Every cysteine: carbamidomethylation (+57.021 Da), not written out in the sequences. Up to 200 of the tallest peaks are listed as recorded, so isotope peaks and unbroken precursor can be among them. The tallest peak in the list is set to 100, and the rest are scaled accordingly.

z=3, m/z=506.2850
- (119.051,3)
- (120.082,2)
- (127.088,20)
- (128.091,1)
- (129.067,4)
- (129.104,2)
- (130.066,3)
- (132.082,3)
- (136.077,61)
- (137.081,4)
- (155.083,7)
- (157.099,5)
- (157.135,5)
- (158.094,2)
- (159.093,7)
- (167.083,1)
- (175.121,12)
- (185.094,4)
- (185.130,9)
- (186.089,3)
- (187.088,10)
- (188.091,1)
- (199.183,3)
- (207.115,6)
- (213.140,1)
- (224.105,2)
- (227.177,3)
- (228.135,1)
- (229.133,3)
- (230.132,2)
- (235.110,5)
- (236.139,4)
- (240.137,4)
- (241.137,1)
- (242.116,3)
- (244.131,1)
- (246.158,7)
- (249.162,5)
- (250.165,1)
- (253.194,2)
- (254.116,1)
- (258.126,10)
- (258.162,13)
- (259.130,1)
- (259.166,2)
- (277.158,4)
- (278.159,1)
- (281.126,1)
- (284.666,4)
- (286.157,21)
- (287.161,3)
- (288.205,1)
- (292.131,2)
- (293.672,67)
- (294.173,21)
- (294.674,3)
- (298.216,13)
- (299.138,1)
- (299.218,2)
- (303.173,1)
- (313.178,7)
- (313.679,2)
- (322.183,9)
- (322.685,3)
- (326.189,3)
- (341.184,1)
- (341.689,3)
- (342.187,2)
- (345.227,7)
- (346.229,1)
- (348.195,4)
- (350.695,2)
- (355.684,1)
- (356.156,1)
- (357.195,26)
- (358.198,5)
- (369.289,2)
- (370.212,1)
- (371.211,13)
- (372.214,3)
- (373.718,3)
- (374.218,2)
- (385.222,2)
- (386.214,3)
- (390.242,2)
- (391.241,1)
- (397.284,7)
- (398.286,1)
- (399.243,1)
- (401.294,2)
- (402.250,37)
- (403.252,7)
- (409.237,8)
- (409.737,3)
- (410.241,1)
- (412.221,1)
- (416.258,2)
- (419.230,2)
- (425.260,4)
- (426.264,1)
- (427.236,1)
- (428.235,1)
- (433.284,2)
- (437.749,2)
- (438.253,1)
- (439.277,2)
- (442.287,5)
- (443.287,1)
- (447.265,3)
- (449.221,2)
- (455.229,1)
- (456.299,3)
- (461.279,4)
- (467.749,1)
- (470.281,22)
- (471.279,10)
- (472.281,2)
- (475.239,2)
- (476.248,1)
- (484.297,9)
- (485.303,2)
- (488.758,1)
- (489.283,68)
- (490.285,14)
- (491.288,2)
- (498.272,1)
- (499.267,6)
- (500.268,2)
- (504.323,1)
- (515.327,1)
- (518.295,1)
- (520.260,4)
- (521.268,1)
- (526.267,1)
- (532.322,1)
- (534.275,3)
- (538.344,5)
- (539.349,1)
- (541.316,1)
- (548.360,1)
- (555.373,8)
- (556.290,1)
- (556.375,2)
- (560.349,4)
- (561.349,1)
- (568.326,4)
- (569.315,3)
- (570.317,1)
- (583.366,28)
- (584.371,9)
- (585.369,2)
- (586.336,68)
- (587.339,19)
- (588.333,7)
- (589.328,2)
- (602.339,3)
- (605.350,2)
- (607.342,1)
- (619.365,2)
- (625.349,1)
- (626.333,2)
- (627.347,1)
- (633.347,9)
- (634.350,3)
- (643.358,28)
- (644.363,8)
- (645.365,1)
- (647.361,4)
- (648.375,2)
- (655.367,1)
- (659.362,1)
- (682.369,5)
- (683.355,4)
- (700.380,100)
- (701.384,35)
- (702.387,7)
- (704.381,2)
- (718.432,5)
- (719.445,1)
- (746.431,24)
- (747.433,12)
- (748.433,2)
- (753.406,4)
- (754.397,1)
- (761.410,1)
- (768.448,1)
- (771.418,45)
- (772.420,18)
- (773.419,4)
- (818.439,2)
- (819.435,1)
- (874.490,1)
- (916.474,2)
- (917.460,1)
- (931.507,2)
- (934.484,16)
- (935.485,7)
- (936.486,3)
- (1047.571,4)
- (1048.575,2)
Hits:
  VWALLYAGGPSGVAR - 99%
Molecular formula: C71H109N19O18
Theoretical neutral mass: 1515.8198 Da
Explained intensity: 85%
Observed mass: 1515.833 Da
Fragment annotation:
127.088  internal-GP-28
128.091  internal-GP-28 M+1
129.067  internal-AG
129.104  internal-GV-28
136.077  imm(Y)
137.081  imm(Y) M+1
155.083  internal-GP
157.099  internal-GV
157.135  internal-AL-28
158.094  y(1)-17
159.093  imm(W)
167.083  internal-PS-18
175.121  y(1)
185.094  internal-PS
185.130  internal-AL
186.089  internal-AGG
199.183  internal-LL-28
207.115  internal-YA-28
224.105  internal-GPS-18
227.177  internal-LL
228.135  internal-GVA
229.133  y(2)-17
230.132  internal-WA-28
235.110  internal-YA
236.139  y(5)-18^2
242.116  internal-GPS
244.131  internal-SGV
246.158  y(2)
249.162  internal-LY-28
250.165  internal-LY-28 M+1
258.126  internal-WA
258.162  a(2)
259.130  internal-WA M+1
259.166  a(2) M+1
277.158  internal-LY
278.159  internal-LY M+1
284.666  y(6)-18^2
286.157  b(2)
287.161  b(2) M+1
292.131  internal-YAG
293.672  y(6)^2
294.173  y(6)^2 M+1
294.674  y(6)^2 M+2
298.216  internal-ALL
299.138  internal-GGPS
299.218  internal-ALL M+1
313.178  y(7)-18^2
313.679  y(7)-18^2 M+1
322.183  y(7)^2
322.685  y(7)^2 M+1
341.184  internal-PSGV
341.689  y(8)-18^2
342.187  y(8)-18^2 M+1
345.227  y(3)
346.229  y(3) M+1
348.195  internal-LYA
350.695  y(8)^2
357.195  b(3)
358.198  b(3) M+1
371.211  internal-WAL
372.214  internal-WAL M+1
385.222  y(4)-17
386.214  y(9)^2
390.242  internal-LLY
402.250  y(4)
403.252  y(4) M+1
412.221  internal-PSGVA
442.287  a(4)
443.287  a(4) M+1
461.279  internal-ALLY
467.749  y(10)^2
470.281  b(4)
484.297  internal-WALL
485.303  internal-WALL M+1
489.283  y(5)
490.285  y(5) M+1
491.288  y(5) M+2
555.373  a(5)
556.375  a(5) M+1
568.326  y(6)-18
569.315  y(6)-17
570.317  y(6)-17 M+1
583.366  b(5)
584.371  b(5) M+1
585.369  b(5) M+2
586.336  y(6)
587.339  y(6) M+1
607.342  y(13)-18^2
625.349  y(7)-18
626.333  y(7)-17
643.358  y(7)
644.363  y(7) M+1
645.365  y(7) M+2
682.369  y(8)-18
683.355  y(8)-17
700.380  y(8)
701.384  y(8) M+1
702.387  y(8) M+2
718.432  a(6)
746.431  b(6)
747.433  b(6) M+1
748.433  b(6) M+2
753.406  y(9)-18
754.397  y(9)-17
771.418  y(9)
772.420  y(9) M+1
773.419  y(9) M+2
874.490  b(8)
916.474  y(10)-18
917.460  y(10)-17
931.507  b(9)
934.484  y(10)
935.485  y(10) M+1
936.486  y(10) M+2
1047.571  y(11)
1048.575  y(11) M+1

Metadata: The sample is from Homo sapiens. Enzymatic digestion was performed using trypsin. Fragmentation: HCD.